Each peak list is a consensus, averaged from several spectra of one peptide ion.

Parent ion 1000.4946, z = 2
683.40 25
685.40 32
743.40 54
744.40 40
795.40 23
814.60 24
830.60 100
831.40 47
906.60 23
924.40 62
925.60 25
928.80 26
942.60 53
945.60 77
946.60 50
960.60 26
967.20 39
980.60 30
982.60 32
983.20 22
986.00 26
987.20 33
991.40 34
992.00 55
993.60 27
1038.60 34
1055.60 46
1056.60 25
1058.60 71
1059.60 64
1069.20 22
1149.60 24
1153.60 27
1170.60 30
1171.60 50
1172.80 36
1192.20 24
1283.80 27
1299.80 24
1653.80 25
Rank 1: ELQDSGAQILDSPAEVAEK (high)
Chemical formula: C84H138N22O34; Monoisotopic mass: 1998.9746 Da; Explained intensity: 55%; Bonds covered: 7 of 18; Order not fixed by the main ion series: E1-A7, P13-V16, A17-K19
Matched peaks: y8 (830.60), y9 (945.60), y10 (1058.60), b9-H2O (924.40), y7 (743.40), b9 (942.60), y11 (1171.60), y9 M+1 (946.60), y8 M+1 (831.40), b10 (1055.60), precursor-H2O++ (991.40), b11 (1170.60), b11-NH3 or y11-H2O (1153.60), b9-H2O M+1 (925.60), b7-H2O (683.40), b10 M+1 (1056.60), b16 (1653.80), y12 (1299.80)

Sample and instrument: The sample comes from Danio rerio. Fragmentation = CID. Fragment tolerance: 0.5 m/z.